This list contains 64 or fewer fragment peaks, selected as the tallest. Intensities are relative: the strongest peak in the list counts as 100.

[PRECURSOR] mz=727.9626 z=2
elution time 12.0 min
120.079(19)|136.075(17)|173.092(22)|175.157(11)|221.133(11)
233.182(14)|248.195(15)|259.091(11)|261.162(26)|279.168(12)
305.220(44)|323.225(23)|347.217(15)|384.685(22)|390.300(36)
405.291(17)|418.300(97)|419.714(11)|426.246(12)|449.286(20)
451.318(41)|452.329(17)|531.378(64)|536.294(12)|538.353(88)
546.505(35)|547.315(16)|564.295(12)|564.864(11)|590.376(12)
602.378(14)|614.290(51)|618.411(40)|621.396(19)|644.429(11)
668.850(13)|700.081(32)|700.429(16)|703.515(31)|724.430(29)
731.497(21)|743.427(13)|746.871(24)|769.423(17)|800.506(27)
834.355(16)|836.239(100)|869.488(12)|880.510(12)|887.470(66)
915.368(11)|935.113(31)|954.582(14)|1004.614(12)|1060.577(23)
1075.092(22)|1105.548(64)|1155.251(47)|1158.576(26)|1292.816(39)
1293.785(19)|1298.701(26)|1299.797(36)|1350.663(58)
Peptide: [+304.2071]-IISLWSK[+304.2071] (confidence 0.99)
Calculated monoisotopic mass: 1453.9154 Da
Explained intensity: 24%
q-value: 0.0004
Protein: GRAM domain-containing protein 2B (GRAMD2B, Q96HH9)
Protein positions: 64-70
Protein's organism: Homo sapiens
Measured neutral mass: 1453.911 Da
Peak annotations: 390.30 a1, 418.30 b1, 451.32 y1, 531.38 b2, 538.35 y2, 618.41 b3, 724.43 y3, 731.50 b4, 1004.61 b6

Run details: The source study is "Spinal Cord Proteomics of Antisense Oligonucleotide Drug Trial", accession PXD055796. The sample originates from Homo sapiens. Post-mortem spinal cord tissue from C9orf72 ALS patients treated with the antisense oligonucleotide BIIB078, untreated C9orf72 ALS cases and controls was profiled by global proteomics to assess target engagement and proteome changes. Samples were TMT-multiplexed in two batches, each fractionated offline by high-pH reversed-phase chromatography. Sample details: run type: fraction series; material: spinal cord tissue; extract: high-pH reversed-phase peptide fraction; fraction: 57. Proteolysis was carried out with trypsin. For these measurements the instrument was Orbitrap Astral and fragmentation was done by HCD.